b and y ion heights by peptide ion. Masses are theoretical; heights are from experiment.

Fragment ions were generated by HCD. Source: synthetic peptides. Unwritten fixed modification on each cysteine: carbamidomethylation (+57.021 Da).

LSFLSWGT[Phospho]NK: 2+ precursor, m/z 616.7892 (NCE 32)
147.113	45% [y1]
201.123	51% [b2]
261.156	25% [y2]
348.192	40% [b3]
685.271	25% [y5]
772.303	100% [y6]
885.387	45% [y7]
1032.455	21% [y8]

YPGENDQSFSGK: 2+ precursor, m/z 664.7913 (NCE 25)
147.113	2% [y1]
204.134	5% [y2]
261.123	7% [b2]
291.166	9% [y3]
438.235	2% [y4]
447.187	5% [b4]
525.267	4% [y5]
583.260	100% [y11++]
653.325	5% [y6]
676.257	4% [b6]
768.352	4% [y7]
882.395	11% [y8]
1011.438	4% [y9]
1068.459	25% [y10]
1165.512	5% [y11]

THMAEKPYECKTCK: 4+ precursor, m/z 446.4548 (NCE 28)
147.113	3% [y1]
204.599	1% [y3++]
239.114	40% [b2]
268.647	2% [y4++]
307.143	5% [y2]
348.662	23% [y5++]
349.668	4% [b6++]
362.497	37% [y8+++]
363.167	7% [b9+++]
370.154	17% [b3]
398.195	2% [b7++]
405.195	4% [y9+++]
408.191	16% [y3]
413.183	2% [y6++]
441.191	16% [b4]
471.888	8% [y11+++]
479.726	3% [b8++]
494.715	15% [y7++]
515.568	36% [y12+++]
536.286	4% [y4]
543.241	100% [y8++]
544.247	29% [b9++]
546.235	2% [b13+++]
561.255	22% [y13+++]
570.234	23% [b5]
607.289	7% [y9++]
624.263	2% [b10++]
671.810	7% [y10++]
688.310	1% [b11++]
696.317	7% [y5]
698.329	7% [b6]
707.329	16% [y11++]
825.359	9% [y6]
988.423	5% [y7]
1085.475	4% [y8]

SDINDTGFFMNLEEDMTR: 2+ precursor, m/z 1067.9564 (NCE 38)
175.119	62% [y1]
203.066	21% [b2]
276.167	20% [y2]
316.150	16% [b3]
407.207	100% [y3]
430.193	4% [b4]
522.234	44% [y4]
545.220	5% [b5]
651.277	42% [y5]
780.319	42% [y6]
893.403	38% [y7]
1007.446	62% [y8]
1138.487	73% [y9]
1285.555	76% [y10]
1432.624	16% [y11]
1489.645	34% [y12]
1590.693	12% [y13]

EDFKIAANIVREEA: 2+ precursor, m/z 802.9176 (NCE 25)
245.077	6% [b2]
392.145	12% [b3]
504.241	17% [y4]
520.240	14% [b4]
603.310	14% [y5]
607.349	22% [y11++]
629.351	12% [b11++]
633.324	37% [b5]
680.883	77% [y12++]
693.872	10% [b12++]
704.361	16% [b6]
716.394	5% [y6]
738.396	6% [y13++]
758.394	52% [b13++]
775.398	8% [b7]
830.437	19% [y7]
901.474	40% [y8]
972.511	100% [y9]
1085.595	56% [y10]
1101.594	5% [b10]
1213.690	4% [y11]
1257.695	3% [b11]

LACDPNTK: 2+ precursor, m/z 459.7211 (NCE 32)
147.113	7% [y1]
185.128	25% [b2]
248.160	8% [y2]
345.159	4% [b3]
362.203	5% [y3]
367.661	12% [y6++]
403.179	2% [y7++]
459.256	100% [y4]
574.283	15% [y5]
734.314	56% [y6]
805.351	47% [y7]